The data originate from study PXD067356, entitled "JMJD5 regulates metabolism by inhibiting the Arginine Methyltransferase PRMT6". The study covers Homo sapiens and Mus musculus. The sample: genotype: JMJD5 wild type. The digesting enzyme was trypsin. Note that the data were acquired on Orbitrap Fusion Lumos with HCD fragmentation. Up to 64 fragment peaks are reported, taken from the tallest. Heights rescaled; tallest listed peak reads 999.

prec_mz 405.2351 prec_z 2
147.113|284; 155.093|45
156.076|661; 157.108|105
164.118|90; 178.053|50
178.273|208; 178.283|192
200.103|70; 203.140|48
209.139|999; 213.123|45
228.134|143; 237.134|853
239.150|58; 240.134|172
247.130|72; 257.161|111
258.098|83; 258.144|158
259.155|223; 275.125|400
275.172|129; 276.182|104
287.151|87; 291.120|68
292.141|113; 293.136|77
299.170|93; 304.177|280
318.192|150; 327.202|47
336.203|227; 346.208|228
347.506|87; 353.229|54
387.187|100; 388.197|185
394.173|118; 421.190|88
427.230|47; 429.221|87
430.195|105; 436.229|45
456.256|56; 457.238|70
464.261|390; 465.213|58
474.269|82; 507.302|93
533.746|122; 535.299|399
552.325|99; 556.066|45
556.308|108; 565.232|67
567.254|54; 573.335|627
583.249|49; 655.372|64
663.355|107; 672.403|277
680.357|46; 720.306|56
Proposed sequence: HVVQAQK
Estimated confidence: confident
Modified residues: none | Formula: C35H60N12O10 | Theoretical neutral mass: 808.4555 Da | Precursor error: +0.1 ppm | Intensity explained: 56% | Bonds covered: 6 of 6 | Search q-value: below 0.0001 | Protein match: Nephrocystin-4 (NPHP4, O75161) | Protein positions: 873-879 | Neutral mass: 808.456 Da
Fragment matches:
a2	209.139
b2	237.134
y5	573.335
b5	535.299
b4	464.261
y1	147.113
y6	672.403
y3	346.208
b3	336.203
y2-NH3	258.144
b3-H2O	318.192
internal-VQ	228.134
y2	275.172
y2-H2O	257.161
y5-NH3	556.308
b6	663.355
a5	507.302
internal-VQA	299.170
y4	474.269
y4-NH3	457.238
internal-QA	200.103
y6-NH3	655.372
y4-H2O	456.256
internal-VQAQ	427.230
internal-VVQ	327.202